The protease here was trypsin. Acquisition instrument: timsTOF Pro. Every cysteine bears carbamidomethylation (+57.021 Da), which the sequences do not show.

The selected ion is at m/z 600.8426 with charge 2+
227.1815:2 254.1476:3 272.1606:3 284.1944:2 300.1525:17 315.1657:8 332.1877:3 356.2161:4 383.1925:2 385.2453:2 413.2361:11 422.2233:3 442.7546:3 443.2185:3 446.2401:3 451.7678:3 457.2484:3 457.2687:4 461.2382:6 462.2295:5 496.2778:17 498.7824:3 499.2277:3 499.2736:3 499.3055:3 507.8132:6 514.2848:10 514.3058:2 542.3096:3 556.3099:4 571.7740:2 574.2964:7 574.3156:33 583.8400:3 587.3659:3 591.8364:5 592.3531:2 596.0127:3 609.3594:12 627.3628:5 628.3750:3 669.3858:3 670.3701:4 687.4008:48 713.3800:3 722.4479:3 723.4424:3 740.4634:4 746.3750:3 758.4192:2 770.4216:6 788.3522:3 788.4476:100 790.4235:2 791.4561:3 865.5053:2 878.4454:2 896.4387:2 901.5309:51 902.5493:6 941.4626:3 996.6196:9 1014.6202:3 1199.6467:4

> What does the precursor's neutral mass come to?
From (m/z − 1.00728) × 2 we get 1199.671 Da.

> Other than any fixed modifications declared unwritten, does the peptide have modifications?
No modifications to list.

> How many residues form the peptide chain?
Its length is 11 residues.

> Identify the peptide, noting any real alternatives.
{"ADILTLLEQGK": "very high, 99%"}

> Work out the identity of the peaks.
272.16 is a3+ | 300.15 is b3+ | 315.17 is y3-NH3+ | 332.19 is y3+ | 356.22 is LLE internal | 385.25 is a4+ | 413.24 is b4+ | 442.75 is y8-NH3++ | 443.22 is y4-H2O+ | 461.24 is y4+ | 496.28 is b5-H2O+ | 499.31 is y9-NH3++ | 507.81 is y9++ | 514.28 is b5+ | 556.31 is y5-H2O+ | 574.32 is y5+ | 591.84 is prec-H2O++ | 609.36 is b6-H2O+ | 627.36 is b6+ | 669.39 is y6-H2O+ | 670.37 is y6-NH3+ | 687.40 is y6+ | 722.45 is b7-H2O+ | 740.46 is b7+ | 788.45 is y7+ | 901.53 is y8+ | 996.62 is y9-H2O+ | 1014.62 is y9+

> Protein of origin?
Guanylate kinase (Amuc_1489, B2UL38), residues 89 to 99.

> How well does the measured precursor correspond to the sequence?
Calculation gives m/z 600.8454, hence an error of -4.6 ppm.